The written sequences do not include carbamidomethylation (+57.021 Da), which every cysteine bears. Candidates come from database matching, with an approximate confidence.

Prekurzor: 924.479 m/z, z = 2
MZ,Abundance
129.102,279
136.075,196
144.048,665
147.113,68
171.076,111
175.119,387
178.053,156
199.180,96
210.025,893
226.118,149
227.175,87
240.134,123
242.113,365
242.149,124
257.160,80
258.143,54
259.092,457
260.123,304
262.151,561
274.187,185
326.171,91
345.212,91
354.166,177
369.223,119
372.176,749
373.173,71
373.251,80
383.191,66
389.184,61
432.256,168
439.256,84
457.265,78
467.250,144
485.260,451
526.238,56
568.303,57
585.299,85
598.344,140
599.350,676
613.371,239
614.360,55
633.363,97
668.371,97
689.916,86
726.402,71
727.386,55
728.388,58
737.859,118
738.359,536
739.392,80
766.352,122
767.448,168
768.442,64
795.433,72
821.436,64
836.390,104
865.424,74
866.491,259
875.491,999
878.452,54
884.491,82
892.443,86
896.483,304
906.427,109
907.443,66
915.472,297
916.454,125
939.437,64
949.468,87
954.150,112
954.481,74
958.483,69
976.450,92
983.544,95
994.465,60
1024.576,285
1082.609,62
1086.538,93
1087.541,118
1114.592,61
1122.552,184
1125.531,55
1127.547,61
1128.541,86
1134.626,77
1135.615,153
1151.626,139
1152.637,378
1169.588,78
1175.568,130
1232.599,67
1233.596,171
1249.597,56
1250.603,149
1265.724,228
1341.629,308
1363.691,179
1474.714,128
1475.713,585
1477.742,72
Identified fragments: 175.12 (y1), 274.19 (y2), 373.25 (y3), 599.35 (y5), 766.35 (y6), 865.42 (y7), 994.47 (y8), 1122.55 (y9), 1250.60 (y10), 1363.69 (y11), 795.43 (y13 2+), 259.09 (b2), 372.18 (b3), 485.26 (b4), 598.34 (b5), 726.40 (b6), 983.54 (b8), 1082.61 (b9), 1249.60 (b10), 1475.71 (b12), 738.36 (b12 2+), 257.16 (y2-NH3), 668.37 (y6-H3PO4), 767.45 (y7-H3PO4), 896.48 (y8-H3PO4), 976.45 (y8-H2O), 1024.58 (y9-H3PO4), 1152.64 (y10-H3PO4), 1233.60 (y10-NH3), 1265.72 (y11-H3PO4), 633.36 (y11-H3PO4 2+), 689.92 (y12-H3PO4 2+), 354.17 (b3-H2O), 467.25 (b4-H2O), 1151.63 (b10-H3PO4), 1232.60 (b10-NH3), 457.27 (a4), 875.49 (prec-H3PO4 2+), 915.47 (prec-H2O 2+), 199.18 (int II-CO), 227.18 (int II), 240.13 (int KE-H2O), 242.15 (int IQ), 258.14 (int KE), 326.17 (int PEV), 373.17 (b3 isotope), 768.44 (y7-H3PO4 isotope)
Putative peptide: EEIIIQKEVS[+79.9663]PEVVR
Posterior probability: 99%
Other candidates: nothing close
PTMs: phosphorylation on S10
Chemical formula: C78H135N20O29P
Matched intensity: 56%
Organism: Mus musculus
Precursor neutral mass: 1846.943 Da
Order not shown by the fragments: P11-E12

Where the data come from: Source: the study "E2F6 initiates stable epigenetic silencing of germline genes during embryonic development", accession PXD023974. The sample material stems from Mus musculus. The sample: strain: E14TG2a embryonic stem cells; material: nuclear extract; genotype: control (no tagged E2F6); treatment: anti-HA immunoprecipitation. The peptides were measured on Q Exactive Plus.